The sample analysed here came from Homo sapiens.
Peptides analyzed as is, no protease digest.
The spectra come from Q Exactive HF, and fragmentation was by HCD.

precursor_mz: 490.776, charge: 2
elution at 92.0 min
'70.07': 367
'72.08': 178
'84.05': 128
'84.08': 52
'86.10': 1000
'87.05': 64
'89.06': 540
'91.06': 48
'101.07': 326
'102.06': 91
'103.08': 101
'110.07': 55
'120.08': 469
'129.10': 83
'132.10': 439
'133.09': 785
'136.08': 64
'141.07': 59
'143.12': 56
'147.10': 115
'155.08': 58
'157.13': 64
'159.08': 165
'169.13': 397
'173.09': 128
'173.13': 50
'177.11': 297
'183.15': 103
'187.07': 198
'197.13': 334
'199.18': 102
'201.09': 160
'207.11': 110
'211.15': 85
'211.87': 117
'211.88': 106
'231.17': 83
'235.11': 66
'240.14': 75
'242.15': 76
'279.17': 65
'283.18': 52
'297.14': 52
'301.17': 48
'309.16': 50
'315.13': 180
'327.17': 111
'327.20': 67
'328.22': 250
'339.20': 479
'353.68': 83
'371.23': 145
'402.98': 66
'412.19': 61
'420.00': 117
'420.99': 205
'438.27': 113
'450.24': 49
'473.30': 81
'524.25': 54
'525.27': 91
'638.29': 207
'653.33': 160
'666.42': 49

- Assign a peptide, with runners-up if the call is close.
  - GEQPLQPVL	99%

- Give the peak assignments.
  - 132.10: y1
- 231.17: y2
- 328.22: y3
- 666.42: y6
- 187.07: b2
- 315.13: b3
- 412.19: b4
- 525.27: b5
- 653.33: b6
- 438.27: y4-H2O
- 159.08: a2
- 339.20: internal-QPL
- 70.07: imm P
- 72.08: imm V
- 84.05: imm E-H2O
- 86.10: imm L/I
- 101.07: imm Q
- 102.06: imm E

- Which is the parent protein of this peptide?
  H/ACA ribonucleoprotein complex non-core subunit NAF1 (NAF1, Q96HR8), residues 63 to 71.